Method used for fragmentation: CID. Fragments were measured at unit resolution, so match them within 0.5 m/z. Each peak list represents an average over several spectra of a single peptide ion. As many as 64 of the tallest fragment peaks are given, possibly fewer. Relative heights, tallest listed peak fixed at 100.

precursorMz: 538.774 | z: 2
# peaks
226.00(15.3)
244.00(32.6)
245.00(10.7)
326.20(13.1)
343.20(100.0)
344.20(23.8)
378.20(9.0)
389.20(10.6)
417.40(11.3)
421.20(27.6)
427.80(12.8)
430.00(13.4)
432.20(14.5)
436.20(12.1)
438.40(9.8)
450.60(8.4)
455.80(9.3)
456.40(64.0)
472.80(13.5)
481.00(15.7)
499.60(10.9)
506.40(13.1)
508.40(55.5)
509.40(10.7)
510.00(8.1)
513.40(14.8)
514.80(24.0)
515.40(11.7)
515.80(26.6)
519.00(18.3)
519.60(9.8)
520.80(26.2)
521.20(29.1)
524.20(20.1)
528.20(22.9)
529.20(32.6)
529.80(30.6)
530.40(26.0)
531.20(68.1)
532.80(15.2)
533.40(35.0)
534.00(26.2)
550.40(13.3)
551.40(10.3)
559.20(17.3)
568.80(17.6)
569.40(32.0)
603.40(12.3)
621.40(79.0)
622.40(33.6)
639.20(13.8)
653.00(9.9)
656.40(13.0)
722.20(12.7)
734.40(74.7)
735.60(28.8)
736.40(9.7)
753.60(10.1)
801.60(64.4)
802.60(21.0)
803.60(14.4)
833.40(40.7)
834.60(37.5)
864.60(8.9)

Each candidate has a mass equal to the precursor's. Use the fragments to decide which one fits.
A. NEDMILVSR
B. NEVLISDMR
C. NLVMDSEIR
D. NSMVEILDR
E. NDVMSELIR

B.

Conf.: high
Assignments: 421.20: y3 | 508.40: y4 | 621.40: y5 | 734.40: y6 | 833.40: y7 | 417.40: y7²⁺ | 244.00: b2 | 343.20: b3 | 456.40: b4 | 569.40: b5 | 656.40: b6 | 226.00: b2-H2O | 326.20: b3-NH3 | 529.80: p-H2O²⁺ | 509.40: y4 M+1 | 622.40: y5 M+1 | 735.60: y6 M+1